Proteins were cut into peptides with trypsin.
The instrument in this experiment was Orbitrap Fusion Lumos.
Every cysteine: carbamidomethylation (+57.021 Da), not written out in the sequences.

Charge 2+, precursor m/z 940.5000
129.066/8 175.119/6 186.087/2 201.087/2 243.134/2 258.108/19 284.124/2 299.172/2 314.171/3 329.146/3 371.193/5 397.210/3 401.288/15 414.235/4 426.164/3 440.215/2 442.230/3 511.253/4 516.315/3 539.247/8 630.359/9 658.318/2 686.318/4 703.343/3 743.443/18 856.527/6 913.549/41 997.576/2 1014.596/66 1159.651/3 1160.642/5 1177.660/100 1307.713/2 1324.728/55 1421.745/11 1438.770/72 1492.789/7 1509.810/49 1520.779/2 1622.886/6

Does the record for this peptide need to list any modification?
Modifications to report: none.

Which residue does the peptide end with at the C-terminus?
Arginine (R).

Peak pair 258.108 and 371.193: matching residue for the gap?
Difference 113.085, in line with leucine or isoleucine (L/I) (residue mass 113.084).

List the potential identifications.
GAELANFYTGIINDLLR (0.99)

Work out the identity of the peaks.
- y1 +R, 175.119
- y3 +LL, 401.288
- y4 +D, 516.315
- y5 +N, 630.359
- y6 +I, 743.443
- y7 +I, 856.527
- y8 +G, 913.549
- y9 +T, 1014.596
- y10 +Y, 1177.660
- y11 +F, 1324.728
- y12 +N, 1438.770
- y13 +A, 1509.810
- y14 +L, 1622.886
- b2 +GA, 129.066
- b3 +E, 258.108
- b4 +L, 371.193
- b5 +A, 442.230
- b7 +NF, 703.343
- y9-NH3, 997.576
- y10-H2O, 1159.651
- y10-NH3, 1160.642
- y11-NH3, 1307.713
- y12-NH3, 1421.745
- y13-NH3, 1492.789
- b6-NH3, 539.247
- b7-NH3, 686.318
- a5, 414.235
- internal-AN, 186.087
- internal-AE, 201.087
- internal-EL, 243.134
- internal-LAN, 299.172
- internal-AEL, 314.171

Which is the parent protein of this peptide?
Lipase 2 (lip2, P10335), residues 660 to 676 (not unique: other genes encoding it, 15).

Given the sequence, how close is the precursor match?
With a calculated m/z of 940.4993, the error comes to +0.8 ppm.

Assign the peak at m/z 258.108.
The peak at m/z 258.108 is b3: the first 3 residues (GAE), charge 1+.